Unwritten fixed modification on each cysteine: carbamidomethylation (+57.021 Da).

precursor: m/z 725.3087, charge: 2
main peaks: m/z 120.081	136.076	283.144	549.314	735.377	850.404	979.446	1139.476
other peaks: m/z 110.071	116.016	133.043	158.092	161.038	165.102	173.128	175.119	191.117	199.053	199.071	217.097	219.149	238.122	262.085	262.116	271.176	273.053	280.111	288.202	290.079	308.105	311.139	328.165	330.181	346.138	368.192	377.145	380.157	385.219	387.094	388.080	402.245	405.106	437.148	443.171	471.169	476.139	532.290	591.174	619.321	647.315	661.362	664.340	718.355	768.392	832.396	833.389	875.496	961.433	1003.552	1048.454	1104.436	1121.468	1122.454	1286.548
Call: YFCEDADFNLR
Probability: 0.99
Chemical formula: C64H88N16O21S
Share of listed intensity explained: 92%
Cleavages seen: 10 of 10
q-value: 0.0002
Neutral mass: 1448.603 Da
Stretches of unproven order: none
Explained peaks: y1 +R at 175.12, y2 +L at 288.20, y3 +N at 402.25, y4 +F at 549.31, y5 +D at 664.34, y6 +A at 735.38, y6++ at 368.19, y7 +D at 850.40, y8 +E at 979.45, y9 +C at 1139.48, y10 +F at 1286.55, b2 +YF at 311.14, b3 +C at 471.17, y1-NH3 at 158.09, y2-NH3 at 271.18, y3-NH3 at 385.22, y4-NH3 at 532.29, y5-NH3 at 647.32, y6-NH3 at 718.36, y7-H2O at 832.40, y8-H2O at 961.43, y9-H2O at 1121.47, y9-NH3 at 1122.45, a2 at 283.14, a3 at 443.17, int. CE-CO at 262.09, int. FN at 262.12, int. FC-CO at 280.11, int. CE at 290.08, int. FC at 308.11, int. DFN at 377.15, int. CED-H2O at 387.09, int. CED at 405.11, int. FCE at 437.15, immonium F at 120.08, immonium C(cam) at 133.04, immonium Y at 136.08

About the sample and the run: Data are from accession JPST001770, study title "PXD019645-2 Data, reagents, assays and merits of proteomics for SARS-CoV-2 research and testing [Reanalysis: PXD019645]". Digestion enzyme: trypsin. Note that the instrument was Orbitrap Fusion Lumos.